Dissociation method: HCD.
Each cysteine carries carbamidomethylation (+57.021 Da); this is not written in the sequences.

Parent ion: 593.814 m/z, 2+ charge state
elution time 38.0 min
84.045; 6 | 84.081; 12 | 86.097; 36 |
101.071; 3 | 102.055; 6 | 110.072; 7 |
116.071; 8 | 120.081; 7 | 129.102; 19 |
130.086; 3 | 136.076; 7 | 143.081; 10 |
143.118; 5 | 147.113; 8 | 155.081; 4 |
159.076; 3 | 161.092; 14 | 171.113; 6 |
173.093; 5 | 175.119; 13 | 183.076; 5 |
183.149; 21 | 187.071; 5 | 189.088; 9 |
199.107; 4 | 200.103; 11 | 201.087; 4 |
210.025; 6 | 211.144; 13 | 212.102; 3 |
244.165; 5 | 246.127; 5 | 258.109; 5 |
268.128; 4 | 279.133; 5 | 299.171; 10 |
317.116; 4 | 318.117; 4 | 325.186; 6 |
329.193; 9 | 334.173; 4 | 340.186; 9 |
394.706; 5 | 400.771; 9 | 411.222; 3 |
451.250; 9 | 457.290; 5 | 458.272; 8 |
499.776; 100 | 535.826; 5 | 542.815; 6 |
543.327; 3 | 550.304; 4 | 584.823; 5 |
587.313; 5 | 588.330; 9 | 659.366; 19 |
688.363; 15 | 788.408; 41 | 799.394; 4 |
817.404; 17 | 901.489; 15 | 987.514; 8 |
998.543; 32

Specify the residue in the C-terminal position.
Arginine, R.

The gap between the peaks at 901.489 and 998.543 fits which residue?
It works out to 97.054, which fits proline (P) (residue mass 97.053).

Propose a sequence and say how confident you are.
  STPLEAMKGPR	99%

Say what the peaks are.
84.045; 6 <imm E-H2O> | 84.081; 12 <imm K-NH3> | 86.097; 36 <imm L/I> |
101.071; 3 <?> | 102.055; 6 <imm E> | 110.072; 7 <?> |
116.071; 8 <?> | 120.081; 7 <?> | 129.102; 19 <?> |
130.086; 3 <?> | 136.076; 7 <?> | 143.081; 10 <?> |
143.118; 5 <?> | 147.113; 8 <?> | 155.081; 4 <GP internal> |
159.076; 3 <?> | 161.092; 14 <a2> | 171.113; 6 <TP-CO internal> |
173.093; 5 <EA-CO internal> | 175.119; 13 <y1> | 183.076; 5 <EA-H2O internal> |
183.149; 21 <PL-CO internal> | 187.071; 5 <?> | 189.088; 9 <b2> |
199.107; 4 <TP internal> | 200.103; 11 <?> | 201.087; 4 <EA internal> |
210.025; 6 <?> | 211.144; 13 <PL internal> | 212.102; 3 <?> |
244.165; 5 <?> | 246.127; 5 <?> | 258.109; 5 <?> |
268.128; 4 <b3-H2O> | 279.133; 5 <?> | 299.171; 10 <?> |
317.116; 4 <?> | 318.117; 4 <?> | 325.186; 6 <?> |
329.193; 9 <y3> | 334.173; 4 <?> | 340.186; 9 <PLE internal> |
394.706; 5 <y7²⁺> | 400.771; 9 <?> | 411.222; 3 <PLEA internal> |
451.250; 9 <y8²⁺> | 457.290; 5 <y4> | 458.272; 8 <?> |
499.776; 100 <y9²⁺> | 535.826; 5 <?> | 542.815; 6 <?> |
543.327; 3 <?> | 550.304; 4 <y10²⁺> | 584.823; 5 <?> |
587.313; 5 <?> | 588.330; 9 <y5> | 659.366; 19 <y6> |
688.363; 15 <?> | 788.408; 41 <y7> | 799.394; 4 <?> |
817.404; 17 <?> | 901.489; 15 <y8> | 987.514; 8 <?> |
998.543; 32 <y9>

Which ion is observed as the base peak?
The ion observed at m/z 499.776 is y9²⁺. It represents the last 9 residues (PLEAMKGPR), charge 2+.

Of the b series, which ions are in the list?
b2.

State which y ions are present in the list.
y1, y3, y4, y5, y6, y7, y8, y9 and y10.

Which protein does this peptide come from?
Methanethiol oxidase (SELENBP1, Q13228), residues 13 to 23.